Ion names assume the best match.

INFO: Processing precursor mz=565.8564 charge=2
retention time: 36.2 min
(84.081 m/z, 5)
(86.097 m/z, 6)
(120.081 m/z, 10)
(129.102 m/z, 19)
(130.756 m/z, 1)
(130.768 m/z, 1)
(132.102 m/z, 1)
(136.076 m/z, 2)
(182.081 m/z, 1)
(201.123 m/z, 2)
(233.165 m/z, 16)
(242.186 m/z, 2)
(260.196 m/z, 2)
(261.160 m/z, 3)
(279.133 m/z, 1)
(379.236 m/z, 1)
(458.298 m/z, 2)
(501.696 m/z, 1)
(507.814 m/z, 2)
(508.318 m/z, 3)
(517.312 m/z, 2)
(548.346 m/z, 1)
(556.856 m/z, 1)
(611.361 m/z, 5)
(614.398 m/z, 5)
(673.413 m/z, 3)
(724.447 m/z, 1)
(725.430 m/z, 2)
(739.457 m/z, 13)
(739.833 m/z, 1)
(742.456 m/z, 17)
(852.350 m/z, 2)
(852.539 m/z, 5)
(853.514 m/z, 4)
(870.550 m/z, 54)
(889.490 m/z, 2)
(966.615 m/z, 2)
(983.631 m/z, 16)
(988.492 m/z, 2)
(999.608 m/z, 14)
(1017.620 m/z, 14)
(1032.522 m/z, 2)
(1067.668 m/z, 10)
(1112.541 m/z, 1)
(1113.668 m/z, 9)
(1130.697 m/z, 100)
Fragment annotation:
1130.697 prec
870.550 y7
742.456 y6
233.165 a2
983.631 y8
999.608 b8
120.081 imm(F)
86.097 imm(L/I)
852.539 y7-H2O
84.081 imm(K-NH3)
614.398 y5
673.413 b5
261.160 b2
725.430 y6-NH3
458.298 y4
260.196 y2
517.312 b4
242.186 y2-H2O
966.615 y8-NH3
132.102 y1
724.447 y6-H2O
Interpretation: FLKQRPTKL 99%
Elemental formula: C53H91N15O12; Calculated mass: 1129.6972 Da; Explained intensity: 73%; Bond coverage: 7 of 8; Species: Homo sapiens; Stretches of unproven order: P6-T7

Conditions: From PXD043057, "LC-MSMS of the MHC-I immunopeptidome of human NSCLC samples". organism=Homo sapiens. Sample conditions: material: lung tumor tissue; clinical group: non-small cell lung carcinoma; extract: MHC class I immunoprecipitation (W6/32), eluted peptides. These peptides were analyzed without prior protease digestion. Instrument = orbitrap.